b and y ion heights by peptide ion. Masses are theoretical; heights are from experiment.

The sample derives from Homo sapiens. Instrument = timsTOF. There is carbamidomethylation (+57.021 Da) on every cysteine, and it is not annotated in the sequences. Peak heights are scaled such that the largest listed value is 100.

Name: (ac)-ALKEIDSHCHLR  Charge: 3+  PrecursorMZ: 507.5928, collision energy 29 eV
175.119 = 36.7 = y1
213.135 = 28.7 = y3++
288.203 = 30.7 = y2
425.262 = 100.0 = y3
519.251 = 52.8 = y8++
548.758 = 30.2 = b9++
583.772 = 46.3 = y9++
617.288 = 20.9 = b10++
647.820 = 51.7 = y10++
673.830 = 30.2 = b11++
704.362 = 19.1 = y11++
1037.495 = 22.1 = y8
1096.509 = 15.2 = b9
1166.537 = 17.6 = y9

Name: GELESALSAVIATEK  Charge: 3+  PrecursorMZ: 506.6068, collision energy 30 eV
377.203 = 15.3 = y3
448.240 = 25.0 = y4
561.324 = 100.0 = y5
660.393 = 13.4 = y6
858.420 = 18.4 = b9
957.489 = 43.8 = b10

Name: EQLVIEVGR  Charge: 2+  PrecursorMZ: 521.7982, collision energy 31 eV
258.108 = 27.0 = b2
331.209 = 3.6 = y3
371.193 = 33.7 = b3
460.251 = 34.9 = y4
573.336 = 69.4 = y5
672.404 = 41.3 = y6
785.488 = 100.0 = y7
913.547 = 35.7 = y8

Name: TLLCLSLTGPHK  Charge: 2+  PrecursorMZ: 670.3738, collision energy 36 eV
215.139 = 62.7 = b2
328.223 = 19.9 = b3
381.224 = 31.5 = y3
438.246 = 17.5 = y4
488.254 = 29.4 = b4
539.294 = 100.0 = y5
601.338 = 28.8 = b5
652.378 = 17.1 = y6
688.370 = 24.0 = b6
739.410 = 50.3 = y7
852.494 = 60.3 = y8
1012.524 = 42.5 = y9
1125.609 = 23.6 = y10

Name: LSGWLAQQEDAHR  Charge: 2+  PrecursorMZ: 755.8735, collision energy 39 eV
444.224 = 83.1 = b4
498.242 = 83.1 = y4
627.284 = 100.0 = y5
628.345 = 83.1 = b6
755.343 = 95.4 = y6
954.439 = 70.8 = y8
1067.523 = 83.1 = y9

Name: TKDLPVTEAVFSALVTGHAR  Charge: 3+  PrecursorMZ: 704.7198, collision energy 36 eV
230.150 = 18.0 = b2
271.146 = 7.3 = y5++
320.680 = 30.5 = y6++
345.177 = 30.5 = b3
377.222 = 18.2 = y7++
378.219 = 15.1 = b7++
383.215 = 13.9 = y3
412.741 = 2.0 = y8++
440.236 = 57.0 = y4
442.740 = 21.6 = b8++
456.257 = 11.9 = y9++
458.261 = 53.9 = b4
478.258 = 15.2 = b9++
527.793 = 12.3 = b10++
529.791 = 22.2 = y10++
541.284 = 100.0 = y5
555.314 = 9.5 = b5
579.325 = 4.8 = y11++
601.327 = 12.3 = b11++
640.353 = 87.1 = y6
644.843 = 10.3 = b12++
654.382 = 19.4 = b6
680.361 = 18.4 = b13++
736.903 = 18.0 = b14++
753.437 = 38.8 = y7
755.430 = 32.7 = b7
779.423 = 18.4 = y15++
824.474 = 42.2 = y8
827.949 = 33.7 = y16++
884.472 = 18.8 = b8
884.491 = 19.6 = y17++
911.506 = 30.9 = y9
934.002 = 13.9 = b18++
942.005 = 18.0 = y18++
955.509 = 19.0 = b9
1054.578 = 13.7 = b10
1058.574 = 11.9 = y10
1157.643 = 10.7 = y11
1201.646 = 12.1 = b11
1228.680 = 6.3 = y12
1288.678 = 4.8 = b12
1359.715 = 6.3 = b13
1458.770 = 13.5 = y14
1472.800 = 17.8 = b14

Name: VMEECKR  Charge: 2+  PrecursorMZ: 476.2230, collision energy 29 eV
303.214 = 60.8 = y2
463.245 = 69.6 = y3
592.287 = 64.1 = y4
721.330 = 100.0 = y5
777.327 = 14.9 = b6
852.370 = 75.1 = y6

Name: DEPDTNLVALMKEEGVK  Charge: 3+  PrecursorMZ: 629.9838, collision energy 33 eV
245.077 = 47.7 = b2
303.203 = 37.7 = y3
432.245 = 50.8 = y4
502.776 = 6.9 = y9++
561.288 = 27.7 = y5
608.852 = 100.0 = y11++
665.874 = 63.9 = y12++
689.383 = 56.2 = y6
716.397 = 71.5 = y13++
773.911 = 50.8 = y14++
820.423 = 33.1 = y7
822.437 = 48.5 = y15++
933.507 = 25.4 = y8
1004.544 = 44.6 = y9
1103.613 = 26.1 = y10
1216.697 = 49.2 = y11

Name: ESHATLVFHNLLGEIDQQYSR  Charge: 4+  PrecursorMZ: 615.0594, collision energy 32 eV
262.151 = 58.1 = y2
354.141 = 46.9 = b3
398.683 = 85.3 = y6++
425.214 = 100.0 = y3
455.225 = 53.9 = y7++
553.273 = 83.2 = y4
568.778 = 39.9 = b10++
604.799 = 15.4 = y10++
639.310 = 20.3 = b6
681.331 = 62.3 = y5
681.862 = 69.9 = b12++
710.373 = 46.1 = b13++
738.378 = 42.0 = b7
796.358 = 7.7 = y6
885.446 = 38.5 = b8
888.949 = 62.9 = b16++
1095.506 = 29.4 = y9
1136.548 = 59.4 = b10